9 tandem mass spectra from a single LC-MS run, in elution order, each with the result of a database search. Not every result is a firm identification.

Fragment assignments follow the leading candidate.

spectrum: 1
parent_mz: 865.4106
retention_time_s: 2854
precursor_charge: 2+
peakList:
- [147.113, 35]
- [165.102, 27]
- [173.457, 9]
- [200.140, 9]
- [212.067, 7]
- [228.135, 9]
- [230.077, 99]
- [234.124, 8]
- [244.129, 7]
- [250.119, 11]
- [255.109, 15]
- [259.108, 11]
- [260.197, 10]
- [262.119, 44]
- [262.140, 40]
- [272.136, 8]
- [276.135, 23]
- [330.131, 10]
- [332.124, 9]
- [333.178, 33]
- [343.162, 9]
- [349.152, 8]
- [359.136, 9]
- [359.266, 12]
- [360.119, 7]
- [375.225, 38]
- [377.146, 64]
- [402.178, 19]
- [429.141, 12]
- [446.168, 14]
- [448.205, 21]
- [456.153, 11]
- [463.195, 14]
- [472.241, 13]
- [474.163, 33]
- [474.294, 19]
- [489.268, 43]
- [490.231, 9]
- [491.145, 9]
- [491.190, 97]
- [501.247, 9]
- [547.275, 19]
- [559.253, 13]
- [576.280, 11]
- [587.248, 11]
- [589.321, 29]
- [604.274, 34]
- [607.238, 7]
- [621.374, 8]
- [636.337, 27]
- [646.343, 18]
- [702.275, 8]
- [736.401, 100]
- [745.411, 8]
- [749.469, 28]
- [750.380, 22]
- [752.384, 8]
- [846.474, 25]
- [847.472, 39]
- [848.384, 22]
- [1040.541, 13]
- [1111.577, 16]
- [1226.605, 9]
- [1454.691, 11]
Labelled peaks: 147.113 y1, 333.178 y3, 448.205 y4, 547.275 y5, 646.343 y6, 745.411 y7, 1040.541 y10, 1111.577 y11, 1226.605 y12, 276.135 b2, 259.108 b2-NH3
Interpretation: FQGGNN[+0.9840]AGHTVVVDGEK
Reliability: 95%

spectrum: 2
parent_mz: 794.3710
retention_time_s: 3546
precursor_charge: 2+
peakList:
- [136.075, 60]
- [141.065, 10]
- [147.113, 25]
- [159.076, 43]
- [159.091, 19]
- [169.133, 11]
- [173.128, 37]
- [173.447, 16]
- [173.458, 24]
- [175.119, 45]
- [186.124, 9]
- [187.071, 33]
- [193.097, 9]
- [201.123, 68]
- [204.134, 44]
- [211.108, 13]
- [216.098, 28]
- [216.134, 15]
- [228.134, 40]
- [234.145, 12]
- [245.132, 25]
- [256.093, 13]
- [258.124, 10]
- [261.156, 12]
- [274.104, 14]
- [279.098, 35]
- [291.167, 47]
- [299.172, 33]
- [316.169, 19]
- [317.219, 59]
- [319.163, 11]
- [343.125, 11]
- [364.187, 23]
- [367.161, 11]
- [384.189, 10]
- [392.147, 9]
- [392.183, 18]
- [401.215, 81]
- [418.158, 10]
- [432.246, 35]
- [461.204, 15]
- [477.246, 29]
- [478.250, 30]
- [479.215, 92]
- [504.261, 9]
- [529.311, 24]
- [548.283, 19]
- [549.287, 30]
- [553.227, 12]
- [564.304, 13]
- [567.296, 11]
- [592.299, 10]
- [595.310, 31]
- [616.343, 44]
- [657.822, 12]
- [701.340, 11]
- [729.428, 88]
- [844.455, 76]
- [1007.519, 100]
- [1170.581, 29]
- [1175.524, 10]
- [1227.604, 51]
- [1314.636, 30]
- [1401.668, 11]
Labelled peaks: 175.119 y1, 401.215 y3, 529.311 y4, 616.343 y5, 729.428 y6, 844.455 y7, 1007.519 y8, 504.261 y8²⁺, 1170.581 y9, 1227.604 y10, 1314.636 y11, 657.822 y11²⁺, 1401.668 y12, 701.340 y12²⁺, 187.071 b2, 274.104 b3, 418.158 b5, 384.189 y3-NH3, 256.093 b3-H2O, 343.125 b4-H2O, 159.076 a2, 173.128 internal-LS-CO, 201.123 internal-LS, 216.134 internal-SK, 279.098 internal-YD, 392.183 internal-YDL, 479.215 internal-YDLS, 136.075 imm. Y
Interpretation: N[+0.9840]ASSGYYDLSKPER
Reliability: 95%

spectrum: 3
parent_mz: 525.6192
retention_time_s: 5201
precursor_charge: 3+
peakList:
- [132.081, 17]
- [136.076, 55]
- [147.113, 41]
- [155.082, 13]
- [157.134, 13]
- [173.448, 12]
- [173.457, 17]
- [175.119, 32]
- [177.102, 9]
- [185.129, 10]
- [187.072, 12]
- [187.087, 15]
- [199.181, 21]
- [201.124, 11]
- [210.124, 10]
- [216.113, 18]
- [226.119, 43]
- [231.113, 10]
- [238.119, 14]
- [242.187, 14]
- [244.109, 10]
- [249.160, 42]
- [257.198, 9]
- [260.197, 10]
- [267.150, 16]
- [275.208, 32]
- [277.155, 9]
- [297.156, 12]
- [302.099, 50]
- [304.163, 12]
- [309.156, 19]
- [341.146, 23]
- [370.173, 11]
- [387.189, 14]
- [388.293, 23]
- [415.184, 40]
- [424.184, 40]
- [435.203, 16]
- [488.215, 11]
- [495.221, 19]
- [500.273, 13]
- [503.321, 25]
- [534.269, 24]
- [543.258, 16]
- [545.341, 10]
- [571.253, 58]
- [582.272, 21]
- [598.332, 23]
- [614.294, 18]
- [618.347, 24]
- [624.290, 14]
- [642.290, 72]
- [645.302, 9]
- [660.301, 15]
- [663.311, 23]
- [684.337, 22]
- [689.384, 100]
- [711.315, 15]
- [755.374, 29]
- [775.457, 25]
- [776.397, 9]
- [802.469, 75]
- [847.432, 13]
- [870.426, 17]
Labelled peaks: 147.113 y1, 275.208 y2, 388.293 y3, 503.321 y4, 618.347 y5, 689.384 y6, 802.469 y7, 155.082 b2, 660.301 b7, 257.198 y2-H2O, 238.119 b3-H2O, 309.156 b4-H2O, 495.221 b6-H2O, 642.290 b7-H2O, 755.374 b8-H2O, 302.099 internal-ADD, 415.184 internal-IADD
Interpretation: AT[-18.0106]TAADFIIADDLKK
Reliability: 65%
Alternatives: ATT[-18.0106]AADFIIADDLKK (20%)

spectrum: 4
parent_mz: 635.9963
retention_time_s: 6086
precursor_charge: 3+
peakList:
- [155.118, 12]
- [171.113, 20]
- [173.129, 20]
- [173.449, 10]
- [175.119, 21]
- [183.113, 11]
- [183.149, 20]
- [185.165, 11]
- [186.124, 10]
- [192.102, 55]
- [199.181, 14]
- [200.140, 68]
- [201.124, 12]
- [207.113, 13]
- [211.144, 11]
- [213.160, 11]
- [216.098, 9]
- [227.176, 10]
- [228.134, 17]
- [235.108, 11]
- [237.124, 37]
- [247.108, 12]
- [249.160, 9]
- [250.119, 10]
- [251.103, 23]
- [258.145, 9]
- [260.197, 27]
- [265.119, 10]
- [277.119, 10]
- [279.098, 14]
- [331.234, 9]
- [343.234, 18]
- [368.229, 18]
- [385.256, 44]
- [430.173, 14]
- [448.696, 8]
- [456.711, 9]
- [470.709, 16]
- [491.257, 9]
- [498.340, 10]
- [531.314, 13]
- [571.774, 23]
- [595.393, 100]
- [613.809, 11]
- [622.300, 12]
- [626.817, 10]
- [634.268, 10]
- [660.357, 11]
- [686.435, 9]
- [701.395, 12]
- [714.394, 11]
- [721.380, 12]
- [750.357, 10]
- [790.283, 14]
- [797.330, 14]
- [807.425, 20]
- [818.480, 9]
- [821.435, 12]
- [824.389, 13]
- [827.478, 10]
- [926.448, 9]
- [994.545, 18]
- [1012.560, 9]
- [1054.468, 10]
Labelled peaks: 260.197 y2, 818.480 y7, 1012.560 y8, 721.380 y12²⁺, 821.435 y14²⁺, 265.119 b2, 994.545 y8-H2O, 247.108 b2-H2O, 237.124 a2
Interpretation: YTSLDSNLH[+57.0215]IVSQMLK
Reliability: 40%

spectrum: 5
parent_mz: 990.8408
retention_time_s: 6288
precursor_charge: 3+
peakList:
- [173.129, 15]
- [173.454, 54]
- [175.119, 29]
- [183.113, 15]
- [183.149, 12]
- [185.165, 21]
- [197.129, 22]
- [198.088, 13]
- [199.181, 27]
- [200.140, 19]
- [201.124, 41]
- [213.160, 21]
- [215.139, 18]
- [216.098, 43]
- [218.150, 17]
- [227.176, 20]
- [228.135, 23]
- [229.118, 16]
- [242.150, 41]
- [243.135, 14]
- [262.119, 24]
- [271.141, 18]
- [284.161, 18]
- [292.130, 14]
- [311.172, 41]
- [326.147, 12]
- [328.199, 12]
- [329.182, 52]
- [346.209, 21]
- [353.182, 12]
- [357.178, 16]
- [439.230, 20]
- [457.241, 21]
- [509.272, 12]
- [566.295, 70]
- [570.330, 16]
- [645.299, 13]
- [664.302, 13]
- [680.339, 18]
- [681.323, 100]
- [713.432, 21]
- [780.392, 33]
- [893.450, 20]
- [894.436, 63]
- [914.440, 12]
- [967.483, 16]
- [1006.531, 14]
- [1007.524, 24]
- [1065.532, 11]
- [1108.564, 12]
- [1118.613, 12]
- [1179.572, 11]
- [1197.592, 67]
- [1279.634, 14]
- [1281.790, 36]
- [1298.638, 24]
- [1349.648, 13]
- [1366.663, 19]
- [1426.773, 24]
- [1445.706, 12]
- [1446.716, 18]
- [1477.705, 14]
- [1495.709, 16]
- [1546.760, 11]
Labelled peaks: 218.150 y2, 346.209 y3, 509.272 y4, 566.295 y5, 681.323 y6, 780.392 y7, 894.436 y8, 1007.524 y9, 1108.564 y10, 1279.634 y12, 1366.663 y13, 1495.709 y14, 242.150 b3, 329.182 b4, 457.241 b5, 570.330 b6, 200.140 y2-H2O, 201.124 y2-NH3, 328.199 y3-H2O, 1349.648 y13-NH3, 1477.705 y14-H2O, 311.172 b4-H2O, 439.230 b5-H2O, 197.129 internal-LT-H2O, 198.088 internal-SQ-H2O, 215.139 internal-LT, 216.098 internal-SQ, 228.135 internal-NI, 243.135 internal-IE, 262.119 internal-FN, 292.130 internal-YQ, 357.178 internal-NIE
Interpretation: GAISQISLTAGTFNIESGNTINVN[+0.9840]GYQAK selected as M+1
Reliability: 90%

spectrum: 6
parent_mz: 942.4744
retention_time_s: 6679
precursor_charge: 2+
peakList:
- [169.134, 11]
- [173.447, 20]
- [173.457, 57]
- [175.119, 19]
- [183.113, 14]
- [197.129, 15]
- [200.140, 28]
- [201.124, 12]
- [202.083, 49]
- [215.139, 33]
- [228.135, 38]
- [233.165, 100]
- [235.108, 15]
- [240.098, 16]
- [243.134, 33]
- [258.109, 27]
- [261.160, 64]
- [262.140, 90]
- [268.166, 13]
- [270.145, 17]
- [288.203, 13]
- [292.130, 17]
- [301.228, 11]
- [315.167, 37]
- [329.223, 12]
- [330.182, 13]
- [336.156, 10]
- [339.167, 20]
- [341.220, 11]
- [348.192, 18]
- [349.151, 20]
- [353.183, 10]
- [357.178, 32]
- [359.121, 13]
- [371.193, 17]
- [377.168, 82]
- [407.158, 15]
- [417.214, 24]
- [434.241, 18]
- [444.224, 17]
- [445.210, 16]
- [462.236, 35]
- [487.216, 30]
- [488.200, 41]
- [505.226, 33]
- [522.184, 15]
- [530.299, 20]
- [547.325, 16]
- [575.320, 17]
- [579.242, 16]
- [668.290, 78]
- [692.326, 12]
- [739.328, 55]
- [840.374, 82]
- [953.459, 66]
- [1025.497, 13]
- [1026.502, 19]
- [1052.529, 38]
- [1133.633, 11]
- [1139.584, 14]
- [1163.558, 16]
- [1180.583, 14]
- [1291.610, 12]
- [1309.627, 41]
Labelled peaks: 262.140 y2, 377.168 y3, 505.226 y4, 668.290 y5, 739.328 y6, 840.374 y7, 953.459 y8, 1052.529 y9, 1180.583 y10, 1309.627 y11, 261.160 b2, 348.192 b3, 462.236 b4, 575.320 b5, 487.216 y4-H2O, 488.200 y4-NH3, 1163.558 y10-NH3, 1291.610 y11-H2O, 330.182 b3-H2O, 444.224 b4-H2O, 445.210 b4-NH3, 233.165 a2, 434.241 a4, 547.325 a5, 197.129 internal-IT-H2O, 200.140 internal-NI-CO, 202.083 internal-SN, 215.139 internal-IT, 228.135 internal-NI, 235.108 internal-FS, 240.098 internal-EQ-H2O, 243.134 internal-IE, 258.109 internal-EQ, 292.130 internal-YQ, 315.167 internal-SNI, 336.156 internal-TAY, 339.167 internal-NIE-H2O, 341.220 internal-QVI, 349.151 internal-FSN, 353.183 internal-IEQ-H2O, 357.178 internal-NIE, 359.121 internal-QN[+0.9840]D, 371.193 internal-IEQ, 407.158 internal-YQN[+0.9840], 522.184 internal-YQN[+0.9840]D
Interpretation: LFSNIEQVITAYQN[+0.9840]DK
Reliability: 50%
Alternatives: IFSNIEQVITAYQN[+0.9840]DK (50%)

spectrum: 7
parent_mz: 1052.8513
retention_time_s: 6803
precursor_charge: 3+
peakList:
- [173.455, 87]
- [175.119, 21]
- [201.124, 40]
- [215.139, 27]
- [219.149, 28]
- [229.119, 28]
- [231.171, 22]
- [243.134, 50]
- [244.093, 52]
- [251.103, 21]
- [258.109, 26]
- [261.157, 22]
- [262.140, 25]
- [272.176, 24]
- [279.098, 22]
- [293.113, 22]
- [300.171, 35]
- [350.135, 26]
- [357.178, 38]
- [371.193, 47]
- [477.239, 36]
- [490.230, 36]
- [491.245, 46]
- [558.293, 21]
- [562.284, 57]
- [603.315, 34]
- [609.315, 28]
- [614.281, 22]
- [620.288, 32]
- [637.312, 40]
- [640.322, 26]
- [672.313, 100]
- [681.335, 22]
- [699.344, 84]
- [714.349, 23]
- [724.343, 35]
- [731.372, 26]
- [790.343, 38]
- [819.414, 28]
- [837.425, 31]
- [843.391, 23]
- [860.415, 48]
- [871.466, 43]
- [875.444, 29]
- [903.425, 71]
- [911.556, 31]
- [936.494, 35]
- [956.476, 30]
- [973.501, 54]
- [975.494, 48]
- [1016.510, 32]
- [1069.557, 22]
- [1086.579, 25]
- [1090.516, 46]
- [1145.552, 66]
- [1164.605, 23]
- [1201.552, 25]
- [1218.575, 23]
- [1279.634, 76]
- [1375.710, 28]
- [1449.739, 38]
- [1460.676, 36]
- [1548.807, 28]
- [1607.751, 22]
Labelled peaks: 262.140 y2, 491.245 y4, 562.284 y5, 699.344 y6, 975.494 y8, 1090.516 y9, 1218.575 y10, 1460.676 y12, 1607.751 y13, 300.171 b2, 637.312 b5, 724.343 b6, 837.425 b7, 936.494 b8, 1164.605 b10, 1279.634 b11, 640.322 b11²⁺, 1449.739 b13, 1548.807 b14, 681.335 y6-H2O, 1201.552 y10-NH3, 819.414 b7-H2O, 272.176 a2, 609.315 a5
Interpretation: LWEAHSIVDLDLGVFNQQDYLHATQDK selected as M+1
Reliability: 99%

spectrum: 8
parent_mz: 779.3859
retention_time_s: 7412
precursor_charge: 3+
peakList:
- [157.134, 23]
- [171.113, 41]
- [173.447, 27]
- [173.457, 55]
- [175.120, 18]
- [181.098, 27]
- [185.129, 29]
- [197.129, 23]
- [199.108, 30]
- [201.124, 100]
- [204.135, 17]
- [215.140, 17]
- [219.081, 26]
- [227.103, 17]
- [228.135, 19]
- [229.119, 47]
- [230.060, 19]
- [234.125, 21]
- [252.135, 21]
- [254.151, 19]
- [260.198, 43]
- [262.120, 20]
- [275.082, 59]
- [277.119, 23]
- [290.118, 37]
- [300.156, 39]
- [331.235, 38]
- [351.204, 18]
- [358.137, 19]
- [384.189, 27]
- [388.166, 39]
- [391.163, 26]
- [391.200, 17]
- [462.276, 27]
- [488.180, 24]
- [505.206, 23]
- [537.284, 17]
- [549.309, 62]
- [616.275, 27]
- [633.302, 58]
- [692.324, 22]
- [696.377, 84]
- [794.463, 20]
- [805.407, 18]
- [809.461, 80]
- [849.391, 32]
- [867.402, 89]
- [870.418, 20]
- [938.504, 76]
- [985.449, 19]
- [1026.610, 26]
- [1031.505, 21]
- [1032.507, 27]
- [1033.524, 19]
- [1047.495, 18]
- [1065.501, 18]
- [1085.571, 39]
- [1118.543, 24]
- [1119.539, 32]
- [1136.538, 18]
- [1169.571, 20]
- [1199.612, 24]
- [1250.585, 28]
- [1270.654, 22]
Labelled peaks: 260.198 y2, 331.235 y3, 462.276 y4, 549.309 y5, 696.377 y6, 809.461 y7, 938.504 y8, 1085.571 y9, 1199.612 y10, 1270.654 y11, 391.200 b3, 633.302 b6, 867.402 b8, 1065.501 b10, 1136.538 b11, 1250.585 b12, 616.275 b6-NH3, 849.391 b8-H2O, 1047.495 b10-H2O, 157.134 internal-AL-CO, 171.113 internal-PT-CO, 181.098 internal-PT-H2O, 185.129 internal-AL, 199.108 internal-PT, 219.081 internal-SM, 234.125 internal-NF-CO, 262.120 internal-NF, 277.119 internal-FE, 290.118 internal-SMA, 358.137 internal-N[+0.9840]GAN, 384.189 internal-PTAN, 391.163 internal-NFE
Interpretation: KFN[+0.9840]GANFSPTANFELFSMALK selected as M+1
Reliability: 85%

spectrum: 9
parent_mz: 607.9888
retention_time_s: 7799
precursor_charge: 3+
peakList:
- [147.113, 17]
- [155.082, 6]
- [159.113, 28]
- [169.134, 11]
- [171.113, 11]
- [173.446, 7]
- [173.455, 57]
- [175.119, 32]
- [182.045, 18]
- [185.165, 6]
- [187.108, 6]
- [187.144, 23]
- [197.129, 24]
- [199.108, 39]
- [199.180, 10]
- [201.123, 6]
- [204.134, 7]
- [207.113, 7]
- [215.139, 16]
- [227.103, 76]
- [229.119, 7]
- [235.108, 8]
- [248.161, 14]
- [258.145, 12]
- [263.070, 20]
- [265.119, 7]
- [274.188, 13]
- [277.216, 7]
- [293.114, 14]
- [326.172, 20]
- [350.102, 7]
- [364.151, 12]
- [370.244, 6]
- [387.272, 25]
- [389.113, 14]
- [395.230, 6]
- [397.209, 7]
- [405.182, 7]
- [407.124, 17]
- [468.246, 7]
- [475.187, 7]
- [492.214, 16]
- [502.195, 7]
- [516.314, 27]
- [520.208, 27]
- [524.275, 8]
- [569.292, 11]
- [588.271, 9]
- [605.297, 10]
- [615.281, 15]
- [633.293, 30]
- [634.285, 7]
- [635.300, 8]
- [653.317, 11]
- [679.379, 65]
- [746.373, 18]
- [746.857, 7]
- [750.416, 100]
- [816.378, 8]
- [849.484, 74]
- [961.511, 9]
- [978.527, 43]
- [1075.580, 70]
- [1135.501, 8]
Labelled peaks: 175.119 y1, 274.188 y2, 387.272 y3, 516.314 y4, 679.379 y5, 750.416 y6, 849.484 y7, 978.527 y8, 1075.580 y9, 263.070 b2, 350.102 b3, 407.124 b4, 520.208 b5, 633.293 b6, 746.373 b7, 370.244 y3-NH3, 389.113 b4-H2O, 502.195 b5-H2O, 569.292 b6-CH4SO, 615.281 b6-H2O, 492.214 a5, 605.297 a6, 171.113 internal-GI, 199.108 internal-PE-CO, 201.123 internal-EV-CO, 207.113 internal-AY-CO, 227.103 internal-PE, 229.119 internal-EV, 235.108 internal-AY, 258.145 internal-SGI, 265.119 internal-YE-CO, 293.114 internal-YE, 326.172 internal-PEV, 364.151 internal-AYE, 397.209 internal-PEVA, 405.182 internal-M[+15.9949]SGI
Interpretation: DM[+15.9949]SGILLPEVAYELVR selected as M+1
Reliability: 99%

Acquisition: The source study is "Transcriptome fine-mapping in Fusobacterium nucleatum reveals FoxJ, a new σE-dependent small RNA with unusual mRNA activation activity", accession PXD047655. The sample is from Fusobacterium nucleatum subsp. nucleatum ATCC 23726. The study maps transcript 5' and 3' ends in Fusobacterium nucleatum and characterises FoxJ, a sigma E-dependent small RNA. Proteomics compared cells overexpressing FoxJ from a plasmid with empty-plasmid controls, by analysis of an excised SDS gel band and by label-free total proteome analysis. Sample conditions: strain: ATCC 23726; material: cells; genome: NZ_CP028109.1. Enzyme used for proteolysis: trypsin. Fragmentation was carried out by HCD, with Orbitrap Fusion as the instrument.